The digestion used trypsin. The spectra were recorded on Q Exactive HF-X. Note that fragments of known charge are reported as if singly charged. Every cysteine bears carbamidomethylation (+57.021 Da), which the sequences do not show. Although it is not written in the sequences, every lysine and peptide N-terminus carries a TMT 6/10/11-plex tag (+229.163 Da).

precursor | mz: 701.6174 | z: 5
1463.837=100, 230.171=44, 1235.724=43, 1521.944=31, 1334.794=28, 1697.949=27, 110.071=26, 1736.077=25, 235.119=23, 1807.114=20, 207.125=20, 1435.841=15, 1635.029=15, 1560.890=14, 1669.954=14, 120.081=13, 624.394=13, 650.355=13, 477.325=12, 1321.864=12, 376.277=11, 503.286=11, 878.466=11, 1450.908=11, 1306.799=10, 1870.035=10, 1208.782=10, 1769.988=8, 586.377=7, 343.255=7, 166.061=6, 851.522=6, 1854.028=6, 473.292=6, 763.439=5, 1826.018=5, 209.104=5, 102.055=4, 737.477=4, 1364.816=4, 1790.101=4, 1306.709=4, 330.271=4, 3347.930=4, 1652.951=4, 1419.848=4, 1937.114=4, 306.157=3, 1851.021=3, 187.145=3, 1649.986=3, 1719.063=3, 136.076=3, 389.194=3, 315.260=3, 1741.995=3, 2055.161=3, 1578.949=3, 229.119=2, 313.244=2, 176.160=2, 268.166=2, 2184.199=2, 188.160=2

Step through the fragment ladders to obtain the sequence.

At charge 5+, a precursor m/z of 701.6174 gives a neutral mass of 3503.051 Da.

y ions, from the C-terminus, starting at water plus a proton (19.018):
y1 376.277: +357.259 = K(+229.16)
y2 477.325: +101.048 = T
y3 624.394: +147.069 = F
y4 737.477: +113.083 = L/I
y5 851.522: +114.045 = N
y6 1208.782: +357.260 = K(+229.16)
y7 1321.864: +113.082 = L/I
y8 1450.908: +129.044 = E
y9 1521.944: +71.036 = A
y10 1635.029: +113.085 = L/I
y11 1736.077: +101.048 = T
y12 1807.114: +71.037 = A
Delta mass, final y ion to intact peptide (MH+): 1696.94 = an unassigned stretch

b series, read from the N-terminus, starting from a proton (1.007):
b1 343.255: +342.248 = L/I with the terminal +229.16
b2 503.286: +160.031 = C(+57.02)
b3 650.355: +147.069 = F
b4 763.439: +113.084 = L/I
b5 878.466: +115.027 = D
b6 1235.724: +357.258 = K(+229.16)
b7 1334.794: +99.070 = V
b8 1463.837: +129.043 = E
b9 1560.890: +97.053 = P
b10 1697.949: +137.059 = H
b12 1870.035: +172.086 = tentatively A + T, order unknown

Peptide matched to the spectrum: LCFLDKVEPHATIAEIKNLFTK, computed mass 3503.040 Da. Caveat: nothing in these steps tells L from I.

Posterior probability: 99%
Peak identities: 1463.837: b8, 230.171: intact tag, 1235.724: b6, 1521.944: y9, 1334.794: b7, 1697.949: b10, 110.071: Imm-H, 1736.077: y11, 235.119: PH internal, 1807.114: y12, 207.125: PH-CO internal, 1435.841: a8, 1635.029: y10, 1560.890: b9, 1669.954: a10, 120.081: Imm-F, 624.394: y3, 650.355: b3, 477.325: y2, 1321.864: y7, 376.277: y1, 503.286: b2, 878.466: b5, 1450.908: y8, 1306.799: a7, 1870.035: b12, 1208.782: y6, 586.377: LDK internal, 343.255: b1, 851.522: y5, 473.292: DK internal, 763.439: b4, 209.104: HA internal, 102.055: Imm-E, 737.477: y4, 1790.101: y12-NH3, 306.157: PHA internal, 1719.063: y11-NH3, 315.260: a1, 229.119: LD internal